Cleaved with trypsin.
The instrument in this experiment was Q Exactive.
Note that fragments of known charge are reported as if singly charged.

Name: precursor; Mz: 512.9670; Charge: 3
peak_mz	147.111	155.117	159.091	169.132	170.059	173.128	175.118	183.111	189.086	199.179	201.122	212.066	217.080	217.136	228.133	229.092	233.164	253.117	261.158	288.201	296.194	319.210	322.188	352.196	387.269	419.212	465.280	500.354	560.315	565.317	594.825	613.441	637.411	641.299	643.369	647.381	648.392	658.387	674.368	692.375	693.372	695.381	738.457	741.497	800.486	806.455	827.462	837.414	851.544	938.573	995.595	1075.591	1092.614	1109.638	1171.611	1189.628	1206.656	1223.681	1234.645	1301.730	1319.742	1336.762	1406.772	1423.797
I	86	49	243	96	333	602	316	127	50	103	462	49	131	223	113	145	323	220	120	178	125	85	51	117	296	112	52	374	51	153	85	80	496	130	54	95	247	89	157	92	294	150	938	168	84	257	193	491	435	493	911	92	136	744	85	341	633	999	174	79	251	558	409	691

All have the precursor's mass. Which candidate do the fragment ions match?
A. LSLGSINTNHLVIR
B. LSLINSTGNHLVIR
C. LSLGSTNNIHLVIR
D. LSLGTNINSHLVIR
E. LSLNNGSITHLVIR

Candidate E: LSLNNGSITHLVIR. Matched b and y ions stand at 10 for A, 10 for B, 10 for C, 10 for D and 15 for E.

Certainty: 99%
Annotated peaks: 173.128: a2, 175.118: y1, 183.111: b2-H2O, 201.122: b2, 228.133: int LN, 229.092: int NN, 288.201: y2, 296.194: b3-H2O, 319.210: y5++, 352.196: int ITH, 387.269: y3, 465.280: int ITHL, 500.354: y4, 637.411: y5, 738.457: y6, 851.544: y7, 938.573: y8, 995.595: y9, 1092.614: y10-NH3, 1109.638: y10, 1206.656: y11-NH3, 1223.681: y11, 1319.742: y12-NH3, 1336.762: y12, 1406.772: y13-NH3, 1423.797: y13